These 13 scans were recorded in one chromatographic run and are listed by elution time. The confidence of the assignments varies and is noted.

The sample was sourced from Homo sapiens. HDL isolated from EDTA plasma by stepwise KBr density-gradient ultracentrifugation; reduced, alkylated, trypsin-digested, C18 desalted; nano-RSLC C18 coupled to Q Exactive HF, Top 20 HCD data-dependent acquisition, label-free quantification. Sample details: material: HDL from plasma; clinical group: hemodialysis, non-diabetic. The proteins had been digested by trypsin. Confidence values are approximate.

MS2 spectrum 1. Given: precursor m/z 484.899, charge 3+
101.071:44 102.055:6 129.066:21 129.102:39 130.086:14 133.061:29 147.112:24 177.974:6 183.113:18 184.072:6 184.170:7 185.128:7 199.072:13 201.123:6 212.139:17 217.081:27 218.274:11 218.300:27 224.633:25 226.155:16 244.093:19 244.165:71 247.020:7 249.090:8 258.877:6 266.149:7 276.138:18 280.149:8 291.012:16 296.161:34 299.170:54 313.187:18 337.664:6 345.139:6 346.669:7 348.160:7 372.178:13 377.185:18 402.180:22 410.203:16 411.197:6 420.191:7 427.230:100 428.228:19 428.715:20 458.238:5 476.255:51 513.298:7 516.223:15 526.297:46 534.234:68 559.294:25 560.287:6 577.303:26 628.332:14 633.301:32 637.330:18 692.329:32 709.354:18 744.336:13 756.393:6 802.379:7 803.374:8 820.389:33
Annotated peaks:
147.112 y1
420.191 y3
534.234 y4
633.301 y5
276.138 b2
377.185 b3
476.255 b4
577.303 b5
692.329 b6
346.669 b6 2+
820.389 b7
129.102 y1-H2O
130.086 y1-NH3
516.223 y4-H2O
744.336 y6-NH3
212.139 b2-CH4SO
313.187 b3-CH4SO
458.238 b4-H2O
559.294 b5-H2O
280.149 b5-H2O 2+
628.332 b6-CH4SO
337.664 b6-H2O 2+
756.393 b7-CH4SO
802.379 b7-H2O
803.374 b7-NH3
402.180 b7-NH3 2+
345.139 int. TDQ
348.160 int. M[Oxidation]TV
101.071 immonium Q
Peptide matches: {"KM[Oxidation]TVTDQVNC[Carbamidomethyl]P[Oxidation]K": 0.55, "something else": 0.45}

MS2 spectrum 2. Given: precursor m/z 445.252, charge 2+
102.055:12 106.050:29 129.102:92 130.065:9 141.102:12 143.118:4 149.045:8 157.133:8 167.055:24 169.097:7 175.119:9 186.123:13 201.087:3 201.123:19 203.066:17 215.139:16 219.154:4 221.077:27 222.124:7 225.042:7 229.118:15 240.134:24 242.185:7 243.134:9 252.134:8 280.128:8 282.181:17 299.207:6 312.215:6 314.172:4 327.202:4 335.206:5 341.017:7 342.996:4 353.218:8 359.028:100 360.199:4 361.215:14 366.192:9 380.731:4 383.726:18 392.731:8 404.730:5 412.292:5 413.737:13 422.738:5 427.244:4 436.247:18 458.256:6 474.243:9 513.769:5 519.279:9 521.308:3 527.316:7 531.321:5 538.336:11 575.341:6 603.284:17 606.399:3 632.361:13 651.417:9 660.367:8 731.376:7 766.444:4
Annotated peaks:
106.050 y1
221.077 y2
519.279 y4
632.361 y5
380.731 y6 2+
392.731 b6 2+
203.066 y2-H2O
240.134 b2-H2O
353.218 b3-H2O
538.336 b4-H2O
651.417 b5-H2O
766.444 b6-H2O
383.726 b6-H2O 2+
102.055 a1
436.247 precursor-H2O 2+
412.292 int. LK[Carbamidomethyl]I
527.316 int. LK[Carbamidomethyl]ID
Peptide matches: {"EKLK[Carbamidomethyl]IDS": 0.75, "something else": 0.25}

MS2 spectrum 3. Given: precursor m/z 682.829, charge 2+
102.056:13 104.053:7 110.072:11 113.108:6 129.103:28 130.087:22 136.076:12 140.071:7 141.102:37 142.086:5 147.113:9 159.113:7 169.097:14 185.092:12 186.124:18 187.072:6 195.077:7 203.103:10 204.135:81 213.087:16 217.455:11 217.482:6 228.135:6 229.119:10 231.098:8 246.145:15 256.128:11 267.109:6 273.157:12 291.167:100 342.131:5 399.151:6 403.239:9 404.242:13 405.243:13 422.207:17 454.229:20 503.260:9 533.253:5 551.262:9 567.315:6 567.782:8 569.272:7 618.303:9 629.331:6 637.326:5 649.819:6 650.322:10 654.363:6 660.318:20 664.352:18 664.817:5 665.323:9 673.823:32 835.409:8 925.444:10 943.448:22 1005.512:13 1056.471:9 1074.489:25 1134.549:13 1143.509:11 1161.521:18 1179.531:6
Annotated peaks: no assignments
Peptide matches: no confident match

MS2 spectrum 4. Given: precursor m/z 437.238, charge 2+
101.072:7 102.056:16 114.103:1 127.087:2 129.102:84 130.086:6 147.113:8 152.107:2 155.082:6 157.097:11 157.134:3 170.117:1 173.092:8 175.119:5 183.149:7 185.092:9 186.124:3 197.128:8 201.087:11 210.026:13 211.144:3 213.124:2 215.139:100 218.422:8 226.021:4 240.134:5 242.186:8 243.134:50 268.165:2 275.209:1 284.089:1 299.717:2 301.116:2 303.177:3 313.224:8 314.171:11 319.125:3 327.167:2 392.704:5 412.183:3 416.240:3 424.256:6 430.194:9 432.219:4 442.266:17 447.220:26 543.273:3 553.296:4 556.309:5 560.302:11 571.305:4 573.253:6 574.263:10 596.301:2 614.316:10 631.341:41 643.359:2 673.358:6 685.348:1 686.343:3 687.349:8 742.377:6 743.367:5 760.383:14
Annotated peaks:
147.113 y1
447.220 y3
560.302 y4
631.341 y5
760.383 y6
243.134 b2
314.171 b3
129.102 y1-H2O
130.086 y1-NH3
430.194 y3-NH3
543.273 y4-NH3
614.316 y5-NH3
742.377 y6-H2O
215.139 a2
173.092 int. EA-CO
201.087 int. EA
301.116 int. NE[Carbamidomethyl]
102.056 immonium E
Peptide matches: {"IEALNE[Carbamidomethyl]K": 0.75, "something else": 0.25}

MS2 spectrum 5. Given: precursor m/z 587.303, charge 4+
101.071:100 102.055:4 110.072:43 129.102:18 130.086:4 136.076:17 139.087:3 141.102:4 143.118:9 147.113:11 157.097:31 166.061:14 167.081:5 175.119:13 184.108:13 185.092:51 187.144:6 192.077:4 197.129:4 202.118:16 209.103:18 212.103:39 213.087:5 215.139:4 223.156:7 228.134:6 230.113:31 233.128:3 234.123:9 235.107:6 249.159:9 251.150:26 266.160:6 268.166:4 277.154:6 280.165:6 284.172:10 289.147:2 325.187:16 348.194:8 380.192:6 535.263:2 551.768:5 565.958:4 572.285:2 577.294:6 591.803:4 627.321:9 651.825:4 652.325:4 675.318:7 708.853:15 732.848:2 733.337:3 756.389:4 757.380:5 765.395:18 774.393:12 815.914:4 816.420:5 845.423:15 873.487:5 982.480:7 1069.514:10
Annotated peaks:
147.113 y1
284.172 y2
675.318 y5
774.393 y6
845.423 y7
982.480 y8
1069.514 y9
535.263 y9 2+
591.803 y10 2+
627.321 y11 2+
708.853 y12 2+
765.395 y13 2+
815.914 y14 2+
129.102 y1-H2O
130.086 y1-NH3
266.160 y2-H2O
756.389 y13-H2O 2+
235.107 b4-H2O 2+
348.194 int. LYA
101.071 immonium Q
110.072 immonium H
136.076 immonium Y
816.420 y14 2+ isotope
Peptide matches: {"DQRSRATLYALSHAVNNYHK picked at isotope +2": 0.95}
Bond coverage: 12 of 19; From protein: Apolipoprotein B-100 (APOB, P04114)

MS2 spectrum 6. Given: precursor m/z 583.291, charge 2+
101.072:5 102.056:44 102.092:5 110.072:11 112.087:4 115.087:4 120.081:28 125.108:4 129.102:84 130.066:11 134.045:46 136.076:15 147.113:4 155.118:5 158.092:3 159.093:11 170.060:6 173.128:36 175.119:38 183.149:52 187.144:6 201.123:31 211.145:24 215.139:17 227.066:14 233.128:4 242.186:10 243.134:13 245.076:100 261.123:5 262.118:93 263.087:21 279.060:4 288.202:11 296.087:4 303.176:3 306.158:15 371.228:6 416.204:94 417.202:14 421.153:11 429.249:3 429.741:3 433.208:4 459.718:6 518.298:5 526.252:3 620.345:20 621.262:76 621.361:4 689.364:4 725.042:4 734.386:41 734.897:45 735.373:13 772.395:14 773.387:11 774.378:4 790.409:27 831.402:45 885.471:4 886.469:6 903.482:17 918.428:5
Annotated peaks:
134.045 y1
263.087 y2
242.186 b2
371.228 b3
518.298 b4
689.364 b6
790.409 b7
245.076 y2-H2O
772.395 b7-H2O
773.387 b7-NH3
886.469 b8-NH3
102.056 immonium E
120.081 immonium F
Peptide matches: {"LKEFGNTLED": 0.99}
Bond coverage: 7 of 9; From protein: Apolipoprotein C-I (APOC1, P02654); Termini: one end was not made by the enzyme

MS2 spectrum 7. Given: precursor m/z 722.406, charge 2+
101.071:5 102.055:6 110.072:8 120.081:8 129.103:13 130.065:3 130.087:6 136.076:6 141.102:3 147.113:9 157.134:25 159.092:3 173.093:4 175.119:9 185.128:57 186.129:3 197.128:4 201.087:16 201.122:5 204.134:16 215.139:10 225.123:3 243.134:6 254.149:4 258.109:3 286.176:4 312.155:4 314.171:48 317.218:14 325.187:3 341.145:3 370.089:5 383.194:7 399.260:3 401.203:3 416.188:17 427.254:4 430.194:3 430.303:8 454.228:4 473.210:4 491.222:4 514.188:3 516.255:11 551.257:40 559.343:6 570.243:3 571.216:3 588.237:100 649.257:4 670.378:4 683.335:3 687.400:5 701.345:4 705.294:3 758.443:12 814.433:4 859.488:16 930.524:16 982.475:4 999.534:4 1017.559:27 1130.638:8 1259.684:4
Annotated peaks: no assignments
Peptide matches: unassigned

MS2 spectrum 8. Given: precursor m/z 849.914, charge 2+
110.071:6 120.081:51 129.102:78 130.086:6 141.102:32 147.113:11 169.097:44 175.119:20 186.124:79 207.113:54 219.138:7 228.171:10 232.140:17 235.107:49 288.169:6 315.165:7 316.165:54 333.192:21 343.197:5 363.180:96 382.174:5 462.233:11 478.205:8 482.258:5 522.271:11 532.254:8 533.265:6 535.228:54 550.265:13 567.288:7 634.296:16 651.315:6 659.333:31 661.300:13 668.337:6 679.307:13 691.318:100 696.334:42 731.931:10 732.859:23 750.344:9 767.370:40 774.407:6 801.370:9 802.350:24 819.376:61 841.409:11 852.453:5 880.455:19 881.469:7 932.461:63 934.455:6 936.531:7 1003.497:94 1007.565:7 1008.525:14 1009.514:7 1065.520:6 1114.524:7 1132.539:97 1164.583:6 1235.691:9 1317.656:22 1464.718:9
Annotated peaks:
175.119 y1
232.140 y2
363.180 y3
478.205 y4
535.228 y5
634.296 y6
691.318 y7
819.376 y8
932.461 y9
1003.497 y10
1132.539 y11
1317.656 y12
659.333 y12 2+
1464.718 y13
732.859 y13 2+
235.107 b2
382.174 b3
567.288 b4
696.334 b5
767.370 b6
880.455 b7
533.265 b9 2+
801.370 y8-H2O
802.350 y8-NH3
1114.524 y11-H2O
550.265 b4-NH3
679.307 b5-NH3
750.344 b6-NH3
207.113 a2
668.337 a5
841.409 precursor-NH3 2+
315.165 int. K[Carbamidomethyl]E
333.192 int. FK[Carbamidomethyl]
462.233 int. FK[Carbamidomethyl]E
120.081 immonium F
Peptide matches: {"SFFK[Carbamidomethyl]EALQGVGDMGR": 0.90}
Bond coverage: 13 of 14; From protein: Serum amyloid A-4 protein (SAA4, P35542)

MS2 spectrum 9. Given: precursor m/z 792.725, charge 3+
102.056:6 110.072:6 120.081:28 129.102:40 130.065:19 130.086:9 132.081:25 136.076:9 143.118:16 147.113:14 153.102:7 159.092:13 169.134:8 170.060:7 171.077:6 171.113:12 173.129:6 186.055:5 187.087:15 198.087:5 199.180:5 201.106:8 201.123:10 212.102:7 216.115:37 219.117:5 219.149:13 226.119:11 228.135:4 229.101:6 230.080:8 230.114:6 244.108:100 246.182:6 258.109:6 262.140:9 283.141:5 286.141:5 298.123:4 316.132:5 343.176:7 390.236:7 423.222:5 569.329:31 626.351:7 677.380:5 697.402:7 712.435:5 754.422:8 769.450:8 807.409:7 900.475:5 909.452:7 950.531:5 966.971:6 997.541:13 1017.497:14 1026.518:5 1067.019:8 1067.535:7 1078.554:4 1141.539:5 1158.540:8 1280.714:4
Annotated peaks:
147.113 y1
262.140 y2
390.236 y3
677.380 y6
1026.518 y8
1141.539 y9
807.409 y13 2+
909.452 y15 2+
966.971 y16 2+
1017.497 y17 2+
1067.019 y18 2+
244.108 b2
343.176 b3
129.102 y1-H2O
130.086 y1-NH3
423.222 y7-H2O 2+
216.115 a2
173.129 int. VT-CO
201.123 int. VT
120.081 immonium F
136.076 immonium Y
159.092 immonium W
Peptide matches: {"GWVTDGFSSLK[Carbamidomethyl]DYWSTVKDK": 0.65, "something else": 0.35}

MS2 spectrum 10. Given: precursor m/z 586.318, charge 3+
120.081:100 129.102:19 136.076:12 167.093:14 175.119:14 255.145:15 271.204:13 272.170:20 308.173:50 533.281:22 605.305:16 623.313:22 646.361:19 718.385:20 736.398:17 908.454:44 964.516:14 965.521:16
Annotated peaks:
175.119 y1
272.170 y2
533.281 y4
646.361 y5
908.454 y7
308.173 b2
623.313 b5
736.398 b6
964.516 b8
255.145 y2-NH3
605.305 b5-H2O
718.385 b6-H2O
167.093 a1
120.081 immonium F
965.521 b8 isotope
Peptide matches: {"[Carbamidomethyl]-HLIDSLIDFLNFPR": 0.35, "H[Carbamidomethyl]LIDSLIDFLNFPR": 0.35, "something else": 0.30}

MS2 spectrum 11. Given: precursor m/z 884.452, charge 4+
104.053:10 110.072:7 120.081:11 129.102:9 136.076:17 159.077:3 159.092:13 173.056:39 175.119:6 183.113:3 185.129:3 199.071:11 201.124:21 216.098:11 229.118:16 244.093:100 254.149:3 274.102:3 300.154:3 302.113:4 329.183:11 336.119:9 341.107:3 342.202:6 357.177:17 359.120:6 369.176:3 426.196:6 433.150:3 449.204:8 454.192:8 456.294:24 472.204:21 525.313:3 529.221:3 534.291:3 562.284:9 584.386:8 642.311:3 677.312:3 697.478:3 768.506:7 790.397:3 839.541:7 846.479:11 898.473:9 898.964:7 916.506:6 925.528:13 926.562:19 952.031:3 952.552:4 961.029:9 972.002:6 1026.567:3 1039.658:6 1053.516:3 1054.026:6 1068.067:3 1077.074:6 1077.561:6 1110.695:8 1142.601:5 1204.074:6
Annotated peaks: no assignments
Peptide matches: not identified

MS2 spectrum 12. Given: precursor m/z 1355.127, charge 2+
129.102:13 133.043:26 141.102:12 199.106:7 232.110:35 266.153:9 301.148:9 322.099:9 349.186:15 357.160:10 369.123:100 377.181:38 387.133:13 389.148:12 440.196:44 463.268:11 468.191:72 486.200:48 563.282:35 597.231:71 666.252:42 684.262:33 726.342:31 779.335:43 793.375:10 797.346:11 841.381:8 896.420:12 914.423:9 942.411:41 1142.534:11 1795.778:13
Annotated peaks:
563.282 y5
726.342 y6
841.381 y7
942.411 y8
1142.534 y10
387.133 b3
486.200 b4
914.423 b8
369.123 b3-H2O
468.191 b4-H2O
597.231 b5-H2O
684.262 b6-H2O
797.346 b7-H2O
896.420 b8-H2O
199.106 a2
301.148 int. GKD
349.186 int. YGK
357.160 int. PC[Carbamidomethyl]V
377.181 int. FQT
389.148 int. C[Carbamidomethyl]VE
133.043 immonium C(cam)
Peptide matches: {"EPC[Carbamidomethyl]VESLVSQYFQTVTDYGKDLM": 0.90}
Bond coverage: 8 of 22; From protein: Apolipoprotein A-II (APOA2, P02652); Termini: one end was not made by the enzyme

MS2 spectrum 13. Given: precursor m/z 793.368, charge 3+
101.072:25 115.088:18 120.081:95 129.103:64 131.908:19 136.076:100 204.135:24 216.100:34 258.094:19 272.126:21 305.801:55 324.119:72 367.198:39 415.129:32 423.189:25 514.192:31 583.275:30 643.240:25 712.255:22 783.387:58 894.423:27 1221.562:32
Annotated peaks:
204.135 y2
367.198 y3
583.275 y5
783.387 y7
1221.562 y10
415.129 b3
514.192 b4
643.240 b5
129.103 y1-H2O
894.423 y8-NH3
712.255 b6-H2O
216.100 int. SQ
101.072 immonium Q
120.081 immonium F
136.076 immonium Y
Peptide matches: {"[Formyl]-EPC[Carbamidomethyl]VESLVSQYFQTVTDYGK": 0.40, "something else": 0.60}